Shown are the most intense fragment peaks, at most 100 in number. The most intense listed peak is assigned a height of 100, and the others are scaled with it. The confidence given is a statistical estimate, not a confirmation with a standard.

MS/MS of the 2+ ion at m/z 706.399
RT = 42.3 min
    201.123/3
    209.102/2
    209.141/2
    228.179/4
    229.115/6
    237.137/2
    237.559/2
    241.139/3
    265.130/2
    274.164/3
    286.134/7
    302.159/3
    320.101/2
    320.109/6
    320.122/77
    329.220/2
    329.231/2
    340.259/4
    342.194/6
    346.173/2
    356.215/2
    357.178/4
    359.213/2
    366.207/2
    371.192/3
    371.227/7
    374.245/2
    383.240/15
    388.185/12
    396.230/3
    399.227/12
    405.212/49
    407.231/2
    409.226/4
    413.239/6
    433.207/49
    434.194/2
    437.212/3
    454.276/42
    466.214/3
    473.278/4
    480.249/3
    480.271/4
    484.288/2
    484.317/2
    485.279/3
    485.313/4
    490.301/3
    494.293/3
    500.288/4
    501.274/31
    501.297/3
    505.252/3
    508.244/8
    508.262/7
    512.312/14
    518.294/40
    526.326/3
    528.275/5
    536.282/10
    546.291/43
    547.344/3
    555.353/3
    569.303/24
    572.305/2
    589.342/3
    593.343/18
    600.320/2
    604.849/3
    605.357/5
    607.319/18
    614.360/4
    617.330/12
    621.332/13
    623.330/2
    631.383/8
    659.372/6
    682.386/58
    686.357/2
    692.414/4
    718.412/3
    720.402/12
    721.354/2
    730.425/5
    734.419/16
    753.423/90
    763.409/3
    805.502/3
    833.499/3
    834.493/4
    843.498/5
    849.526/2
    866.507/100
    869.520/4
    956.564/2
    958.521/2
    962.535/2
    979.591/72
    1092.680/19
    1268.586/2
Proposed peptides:
- FGDILLALDAHVK (prob. 99%)
Monoisotopic mass: 1410.7871 Da
Share of listed intensity explained: 66%
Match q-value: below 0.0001
Species: Caulobacter vibrioides
Measured neutral mass: 1410.783 Da
Residues whose order the peaks leave open: F1-D3, H11-K13
Ion assignments: y8 at 866.507 | y7 at 753.423 | b3 at 320.122 | y9 at 979.591 | y6 at 682.386 | b4 at 433.207 | a4 at 405.212 | b5 at 546.291 | y4 at 454.276 | a5 at 518.294 | y5 at 569.303 | y10 at 1092.680 | y3 at 383.240 | a6 at 631.383 | int. LALD at 413.239 | b6 at 659.372 | b5-H2O at 528.275 | b8 at 843.498 | int. ILL at 340.259 | y9²⁺ at 490.301 | int. ALDA at 371.192 | int. LDAH at 437.212 | int. AH at 209.102 | b9 at 958.521

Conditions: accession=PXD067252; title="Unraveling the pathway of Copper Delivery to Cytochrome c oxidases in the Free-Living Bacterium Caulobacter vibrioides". Biological source: Caulobacter vibrioides NA1000. Sample conditions: strain: NA1000; material: whole cells. The peptides come from proteins digested with trypsin. Mass spectrometer: timsTOF Pro.